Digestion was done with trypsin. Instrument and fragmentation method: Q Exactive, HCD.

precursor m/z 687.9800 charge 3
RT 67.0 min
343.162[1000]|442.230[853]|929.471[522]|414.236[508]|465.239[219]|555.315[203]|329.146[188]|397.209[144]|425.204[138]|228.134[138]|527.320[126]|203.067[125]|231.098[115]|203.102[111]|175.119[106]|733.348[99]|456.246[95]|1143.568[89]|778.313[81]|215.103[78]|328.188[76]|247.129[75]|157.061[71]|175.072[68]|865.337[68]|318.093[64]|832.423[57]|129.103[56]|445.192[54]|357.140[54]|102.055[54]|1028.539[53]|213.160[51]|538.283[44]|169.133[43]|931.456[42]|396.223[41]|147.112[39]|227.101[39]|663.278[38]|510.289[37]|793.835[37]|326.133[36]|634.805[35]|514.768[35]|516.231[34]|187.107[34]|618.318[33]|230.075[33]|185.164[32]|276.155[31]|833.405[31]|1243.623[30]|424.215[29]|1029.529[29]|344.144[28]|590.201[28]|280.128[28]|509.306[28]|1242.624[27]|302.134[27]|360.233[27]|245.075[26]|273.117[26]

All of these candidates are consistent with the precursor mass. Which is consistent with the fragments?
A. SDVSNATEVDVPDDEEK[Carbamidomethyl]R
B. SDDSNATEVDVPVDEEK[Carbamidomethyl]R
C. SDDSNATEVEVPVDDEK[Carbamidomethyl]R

Answer: B (SDDSNATEVDVPVDEEK[Carbamidomethyl]R).

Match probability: 85%
Peak labels:
mz,ion
929.471,y7
465.239,y7²⁺
203.067,b2
175.119,y1
733.348,y5
1143.568,y9
175.072,a2
318.093,b3
832.423,y6
445.192,internal TEVD
102.055,imm(E)
1028.539,y8
326.133,internal EVD-H2O
514.768,y8²⁺
618.318,y4
1243.623,y10 13C
344.144,internal EVD
590.201,b6
1242.624,y10
302.134,internal ATE
360.233,y2
273.117,internal SNA